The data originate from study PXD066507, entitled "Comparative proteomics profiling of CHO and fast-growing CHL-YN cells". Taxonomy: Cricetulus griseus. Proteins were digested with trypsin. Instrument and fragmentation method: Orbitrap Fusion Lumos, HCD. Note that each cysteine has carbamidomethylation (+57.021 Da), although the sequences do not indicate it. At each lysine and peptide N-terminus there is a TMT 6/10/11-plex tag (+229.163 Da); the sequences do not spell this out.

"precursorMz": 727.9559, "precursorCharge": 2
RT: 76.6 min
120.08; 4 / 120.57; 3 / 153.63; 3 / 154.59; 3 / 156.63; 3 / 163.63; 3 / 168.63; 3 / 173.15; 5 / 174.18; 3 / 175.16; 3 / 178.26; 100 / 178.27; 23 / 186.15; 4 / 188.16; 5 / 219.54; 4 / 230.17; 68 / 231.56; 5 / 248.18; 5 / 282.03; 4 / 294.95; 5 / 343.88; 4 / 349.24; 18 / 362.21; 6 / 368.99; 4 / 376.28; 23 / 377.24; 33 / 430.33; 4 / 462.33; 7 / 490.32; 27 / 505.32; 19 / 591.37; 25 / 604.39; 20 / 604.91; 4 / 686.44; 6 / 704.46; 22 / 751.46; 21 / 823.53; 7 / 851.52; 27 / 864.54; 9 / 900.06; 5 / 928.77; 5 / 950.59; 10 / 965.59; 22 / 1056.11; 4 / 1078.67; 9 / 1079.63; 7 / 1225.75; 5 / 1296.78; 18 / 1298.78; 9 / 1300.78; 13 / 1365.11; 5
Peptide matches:
1) FITLFVEK [leaning]
2) FLTLFVEK [doubtful]
Leucine and isoleucine cannot be told apart here.
Observed mass: 1453.897 Da
Fragment annotation (best match): 120.08 is imm. F; 230.17 is whole tag; 349.24 is a1; 362.21 is internal-TLF; 376.28 is y1; 377.24 is b1; 462.33 is a2; 490.32 is b2; 505.32 is y2; 591.37 is b3; 604.39 is y3; 686.44 is b4-H2O; 704.46 is b4; 751.46 is y4; 823.53 is a5; 851.52 is b5; 864.54 is y5; 950.59 is b6; 965.59 is y6; 1078.67 is y7; 1079.63 is b7